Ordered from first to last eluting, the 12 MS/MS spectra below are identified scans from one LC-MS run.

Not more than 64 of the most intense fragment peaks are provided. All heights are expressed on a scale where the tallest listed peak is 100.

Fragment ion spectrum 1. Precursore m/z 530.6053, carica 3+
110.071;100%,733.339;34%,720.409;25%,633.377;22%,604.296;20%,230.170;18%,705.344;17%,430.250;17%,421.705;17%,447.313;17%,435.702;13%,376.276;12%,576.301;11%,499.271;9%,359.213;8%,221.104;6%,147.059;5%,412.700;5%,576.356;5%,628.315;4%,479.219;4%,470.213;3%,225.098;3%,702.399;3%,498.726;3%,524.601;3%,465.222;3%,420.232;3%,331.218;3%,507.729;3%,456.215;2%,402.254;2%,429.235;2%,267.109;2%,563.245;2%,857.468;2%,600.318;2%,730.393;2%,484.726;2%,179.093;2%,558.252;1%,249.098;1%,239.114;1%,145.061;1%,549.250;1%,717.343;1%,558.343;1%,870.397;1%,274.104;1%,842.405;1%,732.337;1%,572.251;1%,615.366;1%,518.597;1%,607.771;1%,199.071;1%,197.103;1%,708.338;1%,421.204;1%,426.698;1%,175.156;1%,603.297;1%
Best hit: [+229.1629]-EAC[+71.0371]EHSGEAK[+229.1629]
Match confidence: 0.90
Organism: Homo sapiens
Fragment annotation: 376.276 -> y1, 447.313 -> y2, 576.356 -> y3, 633.377 -> y4, 720.409 -> y5, 857.468 -> y6, 429.235 -> y6²⁺, 359.213 -> b1, 430.250 -> b2, 604.296 -> b3, 733.339 -> b4, 870.397 -> b5, 435.702 -> b5²⁺, 479.219 -> b6²⁺, 507.729 -> b7²⁺, 572.251 -> b8²⁺, 607.771 -> b9²⁺, 558.343 -> y3-H2O, 615.366 -> y4-H2O, 702.399 -> y5-H2O, 420.232 -> y6-H2O²⁺, 426.698 -> b5-H2O²⁺, 470.213 -> b6-H2O²⁺, 498.726 -> b7-H2O²⁺, 563.245 -> b8-H2O²⁺, 331.218 -> a1, 402.254 -> a2, 576.301 -> a3, 705.344 -> a4, 842.405 -> a5, 524.601 -> precursor-H2O³⁺, 145.061 -> internal SG, 197.103 -> internal HS-CO, 225.098 -> internal HS, 239.114 -> internal EH-CO, 249.098 -> internal EH-H2O, 267.109 -> internal EH, 274.104 -> internal SGE, 110.071 -> immonium H, 230.170 -> tag ion

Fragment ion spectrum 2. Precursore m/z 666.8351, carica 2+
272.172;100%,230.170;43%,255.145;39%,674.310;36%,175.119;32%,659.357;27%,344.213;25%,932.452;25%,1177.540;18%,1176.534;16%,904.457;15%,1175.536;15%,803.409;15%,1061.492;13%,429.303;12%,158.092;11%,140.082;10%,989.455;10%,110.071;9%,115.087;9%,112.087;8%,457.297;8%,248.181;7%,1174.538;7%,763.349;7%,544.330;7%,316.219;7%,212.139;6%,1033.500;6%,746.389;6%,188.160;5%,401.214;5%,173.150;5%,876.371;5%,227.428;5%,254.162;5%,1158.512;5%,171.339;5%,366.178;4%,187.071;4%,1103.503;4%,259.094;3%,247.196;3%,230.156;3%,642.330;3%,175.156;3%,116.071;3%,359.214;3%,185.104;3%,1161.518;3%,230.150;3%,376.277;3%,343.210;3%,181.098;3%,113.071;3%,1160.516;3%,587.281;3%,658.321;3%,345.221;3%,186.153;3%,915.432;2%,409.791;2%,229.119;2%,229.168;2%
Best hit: (tmt)-NLSDSGEEPR
Match confidence: 0.99
Elemental formula: C51[13C]4H90N15[15N]O22
Mass error: +2.7 ppm
Share of listed intensity explained: 71%
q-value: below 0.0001
Organism: Homo sapiens
Fragment annotation: 175.119 -> y1, 272.172 -> y2, 401.214 -> y3, 587.281 -> y5, 674.310 -> y6, 876.371 -> y8, 989.455 -> y9, 344.213 -> b1, 457.297 -> b2, 544.330 -> b3, 659.357 -> b4, 746.389 -> b5, 803.409 -> b6, 932.452 -> b7, 1061.492 -> b8, 158.092 -> y1-NH3, 254.162 -> y2-H2O, 255.145 -> y2-NH3, 642.330 -> b4-NH3, 915.432 -> b7-NH3, 316.219 -> a1, 429.303 -> a2, 904.457 -> a7, 1033.500 -> a8, 658.321 -> precursor-NH3²⁺, 187.071 -> internal GE, 259.094 -> internal EE, 112.087 -> immonium R-NH3, 230.170 -> tag ion

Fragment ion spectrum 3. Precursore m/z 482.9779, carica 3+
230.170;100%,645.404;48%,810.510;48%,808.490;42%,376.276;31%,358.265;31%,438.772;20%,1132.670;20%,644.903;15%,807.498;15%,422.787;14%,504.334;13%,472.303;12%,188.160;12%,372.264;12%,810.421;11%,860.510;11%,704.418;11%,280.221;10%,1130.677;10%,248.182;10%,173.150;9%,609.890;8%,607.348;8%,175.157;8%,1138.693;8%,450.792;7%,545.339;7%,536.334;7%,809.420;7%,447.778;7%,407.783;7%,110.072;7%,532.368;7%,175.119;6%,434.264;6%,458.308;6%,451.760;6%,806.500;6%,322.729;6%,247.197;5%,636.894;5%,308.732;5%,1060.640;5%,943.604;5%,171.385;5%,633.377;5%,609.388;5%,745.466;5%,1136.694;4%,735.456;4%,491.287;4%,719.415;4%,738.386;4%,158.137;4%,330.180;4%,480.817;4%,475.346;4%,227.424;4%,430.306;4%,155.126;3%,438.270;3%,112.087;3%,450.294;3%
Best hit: (tmt)-K(tmt)GVAEQK(tmt)
Match confidence: 0.90
Elemental formula: C56[13C]12H118N13[15N]3O17
Mass error: -3.8 ppm
Share of listed intensity explained: 34%
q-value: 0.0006
Organism: Homo sapiens
Fragment annotation: 376.276 -> y1, 504.334 -> y2, 633.377 -> y3, 704.418 -> y4, 860.510 -> y6, 322.729 -> b2²⁺, 372.264 -> b3²⁺, 407.783 -> b4²⁺, 943.604 -> b5, 472.303 -> b5²⁺, 536.334 -> b6²⁺, 358.265 -> y1-H2O, 230.170 -> tag ion

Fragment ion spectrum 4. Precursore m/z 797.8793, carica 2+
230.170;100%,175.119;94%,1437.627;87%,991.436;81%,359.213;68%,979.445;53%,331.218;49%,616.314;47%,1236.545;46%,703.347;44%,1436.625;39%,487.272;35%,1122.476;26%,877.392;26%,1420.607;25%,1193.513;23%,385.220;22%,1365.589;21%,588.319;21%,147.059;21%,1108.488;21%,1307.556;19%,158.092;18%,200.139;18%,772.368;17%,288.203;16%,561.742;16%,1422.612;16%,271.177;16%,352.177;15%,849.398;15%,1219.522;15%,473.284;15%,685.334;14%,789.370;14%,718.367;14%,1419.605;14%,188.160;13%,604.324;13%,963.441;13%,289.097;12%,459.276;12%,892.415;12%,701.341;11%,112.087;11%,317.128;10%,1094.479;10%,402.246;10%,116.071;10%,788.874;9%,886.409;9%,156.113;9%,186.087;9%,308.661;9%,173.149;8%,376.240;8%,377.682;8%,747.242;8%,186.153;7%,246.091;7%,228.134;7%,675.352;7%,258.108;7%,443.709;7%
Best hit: [+229.1629]-EQESC[+71.0371]NMANIR
Match confidence: 0.90
Organism: Homo sapiens
Fragment annotation: 175.119 -> y1, 288.203 -> y2, 402.246 -> y3, 473.284 -> y4, 604.324 -> y5, 718.367 -> y6, 892.415 -> y7, 979.445 -> y8, 1108.488 -> y9, 1236.545 -> y10, 359.213 -> b1, 487.272 -> b2, 616.314 -> b3, 703.347 -> b4, 877.392 -> b5, 991.436 -> b6, 1122.476 -> b7, 1193.513 -> b8, 1307.556 -> b9, 158.092 -> y1-NH3, 271.177 -> y2-NH3, 385.220 -> y3-NH3, 701.341 -> y6-NH3, 1219.522 -> y10-NH3, 685.334 -> b4-H2O, 331.218 -> a1, 459.276 -> a2, 588.319 -> a3, 675.352 -> a4, 849.398 -> a5, 963.441 -> a6, 1094.479 -> a7, 788.874 -> precursor-H2O²⁺, 789.370 -> precursor-NH3²⁺, 186.087 -> internal AN, 200.139 -> internal NI-CO, 228.134 -> internal NI, 246.091 -> internal NM, 258.108 -> internal QE, 289.097 -> internal C[+71.0371]N, 317.128 -> internal NMA, 112.087 -> immonium R-NH3, 230.170 -> tag ion

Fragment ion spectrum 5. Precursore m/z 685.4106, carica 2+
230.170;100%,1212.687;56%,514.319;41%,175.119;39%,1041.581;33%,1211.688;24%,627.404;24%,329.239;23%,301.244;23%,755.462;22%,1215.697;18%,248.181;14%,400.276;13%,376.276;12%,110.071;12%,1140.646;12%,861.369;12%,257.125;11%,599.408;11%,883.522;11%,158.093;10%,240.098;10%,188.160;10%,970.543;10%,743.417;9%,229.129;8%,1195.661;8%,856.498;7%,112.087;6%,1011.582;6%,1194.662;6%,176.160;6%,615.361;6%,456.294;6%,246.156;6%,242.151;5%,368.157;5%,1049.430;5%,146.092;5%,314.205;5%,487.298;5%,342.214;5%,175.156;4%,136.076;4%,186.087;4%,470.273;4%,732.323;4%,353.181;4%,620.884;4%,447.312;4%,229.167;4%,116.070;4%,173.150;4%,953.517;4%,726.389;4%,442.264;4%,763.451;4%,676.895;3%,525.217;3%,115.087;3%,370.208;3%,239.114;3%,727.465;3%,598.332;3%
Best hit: (tmt)-VANIQQQLAR
Match confidence: 0.99
Elemental formula: C56[13C]4H105N18[15N]O17
Mass error: +1.9 ppm
Share of listed intensity explained: 62%
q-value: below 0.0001
Organism: Homo sapiens
Fragment annotation: 175.119 -> y1, 246.156 -> y2, 487.298 -> y4, 615.361 -> y5, 743.417 -> y6, 856.498 -> y7, 970.543 -> y8, 1041.581 -> y9, 329.239 -> b1, 400.276 -> b2, 514.319 -> b3, 627.404 -> b4, 755.462 -> b5, 883.522 -> b6, 1011.582 -> b7, 158.093 -> y1-NH3, 229.129 -> y2-NH3, 342.214 -> y3-NH3, 470.273 -> y4-NH3, 598.332 -> y5-NH3, 726.389 -> y6-NH3, 953.517 -> y8-NH3, 301.244 -> a1, 599.408 -> a4, 727.465 -> a5, 676.895 -> precursor-NH3²⁺, 186.087 -> internal AN, 242.151 -> internal IQ, 257.125 -> internal QQ, 370.208 -> internal IQQ, 112.087 -> immonium R-NH3, 230.170 -> tag ion

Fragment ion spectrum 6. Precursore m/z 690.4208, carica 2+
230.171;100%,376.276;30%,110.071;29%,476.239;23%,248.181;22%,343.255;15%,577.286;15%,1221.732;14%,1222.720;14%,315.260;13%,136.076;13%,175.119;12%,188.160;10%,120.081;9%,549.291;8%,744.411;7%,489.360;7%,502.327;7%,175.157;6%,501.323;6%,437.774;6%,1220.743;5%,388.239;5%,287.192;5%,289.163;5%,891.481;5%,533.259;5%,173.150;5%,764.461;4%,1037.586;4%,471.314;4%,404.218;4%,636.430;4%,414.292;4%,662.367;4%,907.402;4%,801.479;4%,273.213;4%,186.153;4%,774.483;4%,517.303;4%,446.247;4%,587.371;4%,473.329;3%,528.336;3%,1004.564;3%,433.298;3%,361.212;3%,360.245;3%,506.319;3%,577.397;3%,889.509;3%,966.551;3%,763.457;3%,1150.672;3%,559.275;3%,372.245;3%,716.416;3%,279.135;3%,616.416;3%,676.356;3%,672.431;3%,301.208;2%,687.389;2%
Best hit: (tmt)-LANSEFLK(tmt)
Match confidence: 0.99
Elemental formula: C58[13C]8H108N12[15N]2O17
Mass error: +3.2 ppm
Share of listed intensity explained: 41%
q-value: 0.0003
Organism: Homo sapiens
Fragment annotation: 376.276 -> y1, 489.360 -> y2, 636.430 -> y3, 966.551 -> y6, 1037.586 -> y7, 343.255 -> b1, 414.292 -> b2, 528.336 -> b3, 744.411 -> b5, 891.481 -> b6, 1004.564 -> b7, 315.260 -> a1, 716.416 -> a5, 120.081 -> immonium F, 230.171 -> tag ion

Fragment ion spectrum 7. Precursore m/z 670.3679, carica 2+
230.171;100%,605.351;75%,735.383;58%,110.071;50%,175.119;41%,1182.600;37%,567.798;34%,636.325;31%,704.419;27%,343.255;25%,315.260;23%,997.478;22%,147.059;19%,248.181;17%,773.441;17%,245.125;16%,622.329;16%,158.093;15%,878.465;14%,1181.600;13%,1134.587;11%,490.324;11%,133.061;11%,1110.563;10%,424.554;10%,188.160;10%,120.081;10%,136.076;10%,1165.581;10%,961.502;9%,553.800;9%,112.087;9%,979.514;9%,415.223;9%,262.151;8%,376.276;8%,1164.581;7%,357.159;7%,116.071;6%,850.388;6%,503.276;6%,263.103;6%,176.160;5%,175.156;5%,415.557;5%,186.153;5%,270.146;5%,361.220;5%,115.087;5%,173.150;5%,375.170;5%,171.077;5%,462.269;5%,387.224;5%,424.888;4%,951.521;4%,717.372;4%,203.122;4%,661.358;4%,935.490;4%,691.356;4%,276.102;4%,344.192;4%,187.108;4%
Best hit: [+229.1629]-LFDVC[+71.0371]TVSR
Match confidence: 0.90
Organism: Homo sapiens
Fragment annotation: 175.119 -> y1, 262.151 -> y2, 361.220 -> y3, 462.269 -> y4, 735.383 -> y6, 997.478 -> y8, 343.255 -> b1, 490.324 -> b2, 605.351 -> b3, 704.419 -> b4, 878.465 -> b5, 979.514 -> b6, 158.093 -> y1-NH3, 245.125 -> y2-NH3, 344.192 -> y3-NH3, 717.372 -> y6-H2O, 961.502 -> b6-H2O, 315.260 -> a1, 951.521 -> a6, 661.358 -> precursor-H2O²⁺, 187.108 -> internal VS, 263.103 -> internal FD, 276.102 -> internal C[+71.0371]T, 357.159 -> internal VC[+71.0371]T-H2O, 375.170 -> internal VC[+71.0371]T, 112.087 -> immonium R-NH3, 120.081 -> immonium F, 230.171 -> tag ion

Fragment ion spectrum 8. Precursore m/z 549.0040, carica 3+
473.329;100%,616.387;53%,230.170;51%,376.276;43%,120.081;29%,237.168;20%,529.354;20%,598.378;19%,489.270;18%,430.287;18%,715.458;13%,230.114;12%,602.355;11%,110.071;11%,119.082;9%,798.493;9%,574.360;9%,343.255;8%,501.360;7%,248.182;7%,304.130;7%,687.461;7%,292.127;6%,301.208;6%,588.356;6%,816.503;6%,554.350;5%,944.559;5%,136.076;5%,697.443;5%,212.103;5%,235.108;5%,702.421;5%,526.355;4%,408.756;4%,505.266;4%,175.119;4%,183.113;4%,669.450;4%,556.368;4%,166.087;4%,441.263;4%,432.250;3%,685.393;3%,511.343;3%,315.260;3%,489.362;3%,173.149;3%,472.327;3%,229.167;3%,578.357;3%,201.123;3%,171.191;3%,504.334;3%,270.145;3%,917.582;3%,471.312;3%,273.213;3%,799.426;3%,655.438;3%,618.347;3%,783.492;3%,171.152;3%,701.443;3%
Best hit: (tmt)-LSVSVTQLDPK(tmt)
Match confidence: 0.99
Elemental formula: C68[13C]8H131N15[15N]2O22
Mass error: +2.3 ppm
Share of listed intensity explained: 66%
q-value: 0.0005
Organism: Homo sapiens
Fragment annotation: 376.276 -> y1, 473.329 -> y2, 237.168 -> y2²⁺, 588.356 -> y3, 701.443 -> y4, 343.255 -> b1, 430.287 -> b2, 529.354 -> b3, 616.387 -> b4, 715.458 -> b5, 816.503 -> b6, 944.559 -> b7, 511.343 -> b3-H2O, 598.378 -> b4-H2O, 697.443 -> b5-H2O, 798.493 -> b6-H2O, 315.260 -> a1, 501.360 -> a3, 687.461 -> a5, 183.113 -> internal VT-H2O, 201.123 -> internal VT, 212.103 -> internal TQ-H2O, 230.114 -> internal TQ, 230.170 -> tag ion

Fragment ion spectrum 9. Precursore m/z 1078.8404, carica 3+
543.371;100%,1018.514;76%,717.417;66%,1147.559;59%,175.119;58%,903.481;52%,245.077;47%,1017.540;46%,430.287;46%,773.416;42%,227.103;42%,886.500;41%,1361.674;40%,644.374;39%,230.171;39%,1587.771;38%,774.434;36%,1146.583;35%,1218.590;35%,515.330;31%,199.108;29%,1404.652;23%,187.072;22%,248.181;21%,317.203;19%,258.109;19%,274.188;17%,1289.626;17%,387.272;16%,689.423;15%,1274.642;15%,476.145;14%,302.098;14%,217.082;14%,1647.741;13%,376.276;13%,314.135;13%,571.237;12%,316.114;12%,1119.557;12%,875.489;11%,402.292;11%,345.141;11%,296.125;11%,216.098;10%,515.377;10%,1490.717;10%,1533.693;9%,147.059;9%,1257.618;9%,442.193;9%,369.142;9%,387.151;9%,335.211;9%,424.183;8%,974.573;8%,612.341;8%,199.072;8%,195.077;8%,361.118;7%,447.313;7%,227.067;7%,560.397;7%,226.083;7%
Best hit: [+229.1629]-SLLC[+71.0371]GEDEAADENPESQEMLEEQLVR
Match confidence: 0.90
Organism: Homo sapiens
Fragment annotation: 175.119 -> y1, 274.188 -> y2, 387.272 -> y3, 515.330 -> y4, 644.374 -> y5, 773.416 -> y6, 886.500 -> y7, 1017.540 -> y8, 1146.583 -> y9, 1274.642 -> y10, 1361.674 -> y11, 1490.717 -> y12, 1587.771 -> y13, 317.203 -> b1, 430.287 -> b2, 543.371 -> b3, 717.417 -> b4, 774.434 -> b5, 903.481 -> b6, 1018.514 -> b7, 1147.559 -> b8, 1218.590 -> b9, 1289.626 -> b10, 1404.652 -> b11, 1533.693 -> b12, 1647.741 -> b13, 1257.618 -> y10-NH3, 402.292 -> a2, 515.377 -> a3, 689.423 -> a4, 875.489 -> a6, 1119.557 -> a8, 187.072 -> internal GE, 199.072 -> internal ES-H2O, 199.108 -> internal PE-CO, 216.098 -> internal SQ, 217.082 -> internal ES, 227.067 -> internal ED-H2O, 227.103 -> internal PE, 245.077 -> internal ED, 258.109 -> internal QE, 296.125 -> internal PES-H2O, 302.098 -> internal GED, 314.135 -> internal PES, 316.114 -> internal DEA, 345.141 -> internal ESQ, 361.118 -> internal C[+71.0371]GE, 369.142 -> internal EEQ-H2O, 387.151 -> internal EEQ, 442.193 -> internal PESQ, 476.145 -> internal C[+71.0371]GED, 571.237 -> internal PESQE, 230.171 -> tag ion

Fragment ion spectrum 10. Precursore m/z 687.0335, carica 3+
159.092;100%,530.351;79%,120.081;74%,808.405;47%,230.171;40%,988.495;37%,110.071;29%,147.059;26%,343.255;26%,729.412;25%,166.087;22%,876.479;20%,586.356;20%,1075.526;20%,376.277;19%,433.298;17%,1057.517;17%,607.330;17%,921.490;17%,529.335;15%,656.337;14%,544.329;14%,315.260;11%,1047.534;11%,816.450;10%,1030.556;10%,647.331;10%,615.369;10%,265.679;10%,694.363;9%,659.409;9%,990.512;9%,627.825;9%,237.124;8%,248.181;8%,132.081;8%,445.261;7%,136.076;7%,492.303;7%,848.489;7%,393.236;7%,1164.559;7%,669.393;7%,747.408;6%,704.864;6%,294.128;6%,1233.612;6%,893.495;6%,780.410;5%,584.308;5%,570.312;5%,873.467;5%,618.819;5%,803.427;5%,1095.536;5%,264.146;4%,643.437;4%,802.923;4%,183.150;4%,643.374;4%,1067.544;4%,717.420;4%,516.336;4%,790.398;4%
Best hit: [+229.1629]-YVDSNLC[+71.0371]C[+71.0371]FIPGK[+229.1629]
Match confidence: 0.90
Organism: Homo sapiens
Fragment annotation: 376.277 -> y1, 433.298 -> y2, 530.351 -> y3, 265.679 -> y3²⁺, 643.437 -> y4, 393.236 -> b1, 492.303 -> b2, 607.330 -> b3, 694.363 -> b4, 808.405 -> b5, 921.490 -> b6, 1095.536 -> b7, 790.398 -> b5-H2O, 780.410 -> a5, 893.495 -> a6, 1067.544 -> a7, 120.081 -> immonium F, 136.076 -> immonium Y, 230.171 -> tag ion

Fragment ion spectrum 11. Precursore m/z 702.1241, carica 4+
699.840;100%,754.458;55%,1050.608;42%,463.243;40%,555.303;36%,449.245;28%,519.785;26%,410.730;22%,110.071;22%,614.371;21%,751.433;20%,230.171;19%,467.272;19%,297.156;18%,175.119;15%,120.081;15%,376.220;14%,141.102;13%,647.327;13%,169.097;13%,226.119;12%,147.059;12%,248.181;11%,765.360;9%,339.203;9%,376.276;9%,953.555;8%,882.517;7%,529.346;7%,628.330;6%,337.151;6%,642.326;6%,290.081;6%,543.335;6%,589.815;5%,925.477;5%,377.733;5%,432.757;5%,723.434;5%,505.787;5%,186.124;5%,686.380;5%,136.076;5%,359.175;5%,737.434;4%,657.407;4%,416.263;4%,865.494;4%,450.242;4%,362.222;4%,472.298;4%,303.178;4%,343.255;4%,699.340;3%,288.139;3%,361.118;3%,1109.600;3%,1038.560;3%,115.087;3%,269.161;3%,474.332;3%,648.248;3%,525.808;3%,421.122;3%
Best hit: [+229.1629]-IEAAHC[+71.0371]LAC[+71.0371]DMLIPAQPQLLQR
Match confidence: 0.90
Organism: Homo sapiens
Fragment annotation: 175.119 -> y1, 303.178 -> y2, 416.263 -> y3, 529.346 -> y4, 657.407 -> y5, 754.458 -> y6, 377.733 -> y6²⁺, 882.517 -> y7, 953.555 -> y8, 1050.608 -> y9, 525.808 -> y9²⁺, 343.255 -> b1, 472.298 -> b2, 543.335 -> b3, 614.371 -> b4, 751.433 -> b5, 376.220 -> b5²⁺, 925.477 -> b6, 463.243 -> b6²⁺, 1038.560 -> b7, 519.785 -> b7²⁺, 1109.600 -> b8, 555.303 -> b8²⁺, 642.326 -> b9²⁺, 699.840 -> b10²⁺, 765.360 -> b11²⁺, 737.434 -> y6-NH3, 865.494 -> y7-NH3, 723.434 -> a5, 141.102 -> internal PA-CO, 169.097 -> internal PA, 226.119 -> internal QP, 288.139 -> internal C[+71.0371]L, 290.081 -> internal C[+71.0371]D, 297.156 -> internal PAQ, 339.203 -> internal PQL, 359.175 -> internal C[+71.0371]LA, 361.118 -> internal AC[+71.0371]D, 421.122 -> internal C[+71.0371]DM, 110.071 -> immonium H, 230.171 -> tag ion

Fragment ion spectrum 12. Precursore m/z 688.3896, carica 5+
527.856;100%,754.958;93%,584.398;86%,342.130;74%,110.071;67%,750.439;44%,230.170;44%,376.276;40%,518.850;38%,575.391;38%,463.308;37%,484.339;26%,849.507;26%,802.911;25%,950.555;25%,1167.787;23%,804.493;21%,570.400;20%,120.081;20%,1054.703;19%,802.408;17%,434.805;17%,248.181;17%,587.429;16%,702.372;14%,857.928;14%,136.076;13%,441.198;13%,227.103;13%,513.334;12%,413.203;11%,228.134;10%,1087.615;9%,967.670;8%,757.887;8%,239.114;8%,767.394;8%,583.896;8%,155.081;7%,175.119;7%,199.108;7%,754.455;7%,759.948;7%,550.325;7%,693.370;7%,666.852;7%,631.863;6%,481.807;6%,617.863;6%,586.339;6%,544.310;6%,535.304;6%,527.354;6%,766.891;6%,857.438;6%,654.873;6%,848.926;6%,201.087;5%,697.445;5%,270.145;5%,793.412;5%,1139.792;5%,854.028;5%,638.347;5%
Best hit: [+229.1629]-K[+229.1629]PALVSIPEDVVQAEAGGMHTVC[+71.0371]LSK[+229.1629]
Match confidence: 0.90
Organism: Homo sapiens
Fragment annotation: 376.276 -> y1, 463.308 -> y2, 750.439 -> y4, 849.507 -> y5, 950.555 -> y6, 1087.615 -> y7, 544.310 -> y7²⁺, 638.347 -> y9²⁺, 666.852 -> y10²⁺, 702.372 -> y11²⁺, 766.891 -> y12²⁺, 802.408 -> y13²⁺, 857.438 -> y22³⁺, 587.429 -> b1, 434.805 -> b4²⁺, 967.670 -> b5, 484.339 -> b5²⁺, 1054.703 -> b6, 527.856 -> b6²⁺, 1167.787 -> b7, 584.398 -> b7²⁺, 697.445 -> b9²⁺, 754.958 -> b10²⁺, 804.493 -> b11²⁺, 854.028 -> b12²⁺, 535.304 -> y7-H2O²⁺, 693.370 -> y11-H2O²⁺, 757.887 -> y12-H2O²⁺, 793.412 -> y13-H2O²⁺, 857.928 -> y14-NH3²⁺, 518.850 -> b6-H2O²⁺, 575.391 -> b7-H2O²⁺, 1139.792 -> a7, 199.108 -> internal PE-CO, 201.087 -> internal AE, 227.103 -> internal PE, 228.134 -> internal VQ, 239.114 -> internal HT, 342.130 -> internal PED, 441.198 -> internal PEDV, 110.071 -> immonium H, 230.170 -> tag ion, 767.394 -> y12²⁺ 13C, 802.911 -> y13²⁺ 13C

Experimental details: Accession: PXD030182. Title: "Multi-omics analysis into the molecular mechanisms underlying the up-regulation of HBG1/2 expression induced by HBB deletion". Sample species: Homo sapiens. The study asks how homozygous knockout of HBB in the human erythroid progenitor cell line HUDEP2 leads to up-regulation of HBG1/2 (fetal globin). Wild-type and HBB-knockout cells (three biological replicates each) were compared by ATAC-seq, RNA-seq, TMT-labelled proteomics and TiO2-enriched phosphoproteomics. Conditions of this sample: strain: HUDEP2; material: cells; mixed conditions: wild type and HBB knockout. Proteolytic enzyme: trypsin. Acquisition: HCD on LTQ Orbitrap.